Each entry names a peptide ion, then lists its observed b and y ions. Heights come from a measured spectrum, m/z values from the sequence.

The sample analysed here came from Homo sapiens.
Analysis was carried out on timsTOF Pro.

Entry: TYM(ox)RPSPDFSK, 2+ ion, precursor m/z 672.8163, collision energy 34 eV
234.145 , 100 <y2>
381.213 , 97 <y3>
665.308 , 92 <b5>
680.325 , 88 <y6>
568.255 , 82 <b4>
593.293 , 74 <y5>
777.378 , 70 <y7>
964.419 , 30 <b8>
1111.488 , 20 <b9>
752.340 , 17 <b6>

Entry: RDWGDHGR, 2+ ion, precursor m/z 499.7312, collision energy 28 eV
630.263 , 100 <b5>
369.199 , 86 <y3>
272.135 , 85 <b2>
458.215 , 56 <b3>
727.327 , 38 <y6>
824.343 , 35 <b7>
541.248 , 27 <y5>
842.354 , 26 <y7>
767.322 , 11 <b6>

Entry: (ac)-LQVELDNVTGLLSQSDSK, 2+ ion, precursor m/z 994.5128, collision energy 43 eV
284.160 , 100 <b2>
651.294 , 91 <y6>
934.484 , 75 <y9>
512.271 , 60 <b4>
436.204 , 58 <y4>
740.383 , 56 <b6>
1476.754 , 54 <y14>
349.172 , 51 <y3>
1035.532 , 50 <y10>
953.494 , 49 <b8>
764.378 , 46 <y7>
564.262 , 45 <y5>
1054.542 , 45 <b9>
625.356 , 43 <b5>
1248.643 , 41 <y12>
1424.763 , 39 <b13>
1224.647 , 32 <b11>
854.425 , 23 <b7>
1337.731 , 23 <b12>
1363.670 , 23 <y13>
1134.600 , 10 <y11>
877.463 , 9 <y8>

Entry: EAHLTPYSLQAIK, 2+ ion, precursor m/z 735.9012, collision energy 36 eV
260.197 , 100 <y2>
552.278 , 89 <b5>
459.293 , 69 <y4>
338.146 , 67 <b3>
1020.572 , 65 <y9>
451.230 , 62 <b4>
919.525 , 61 <y8>
659.409 , 60 <y6>
1012.510 , 60 <b9>
572.377 , 58 <y5>
331.234 , 51 <y3>
1133.656 , 39 <y10>
822.472 , 28 <y7>
1211.605 , 10 <b11>

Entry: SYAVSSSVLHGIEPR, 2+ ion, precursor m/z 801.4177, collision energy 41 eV
571.320 , 100 <y5>
322.140 , 76 <b3>
272.172 , 75 <y2>
251.103 , 74 <b2>
508.240 , 72 <b5>
421.208 , 63 <b4>
708.379 , 60 <y6>
401.214 , 55 <y3>
821.463 , 53 <y7>
1181.627 , 42 <y11>
894.457 , 41 <b9>
1007.563 , 39 <y9>
514.298 , 25 <y4>
1094.595 , 21 <y10>
1201.621 , 11 <b12>
1031.516 , 10 <b10>

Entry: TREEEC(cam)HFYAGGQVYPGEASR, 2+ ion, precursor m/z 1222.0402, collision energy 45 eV
616.305 , 100 <y6>
1063.517 , 75 <y10>
645.284 , 62 <b5>
333.188 , 25 <y3>
1120.538 , 25 <y11>
1380.564 , 25 <b11>

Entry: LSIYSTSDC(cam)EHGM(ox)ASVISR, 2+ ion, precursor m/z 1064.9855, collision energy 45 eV
632.373 , 100 <y6>
474.303 , 93 <y4>
477.271 , 70 <b4>
1293.542 , 67 <b11>
262.151 , 58 <y2>
867.409 , 58 <b8>
1102.531 , 53 <y10>
1652.700 , 42 <y15>

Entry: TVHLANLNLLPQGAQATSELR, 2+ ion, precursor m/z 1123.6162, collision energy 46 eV
1157.591 , 100 <y11>
749.430 , 92 <b7>
338.182 , 67 <b3>
932.480 , 67 <y9>
1089.641 , 57 <b10>
522.303 , 40 <b5>
636.346 , 40 <b6>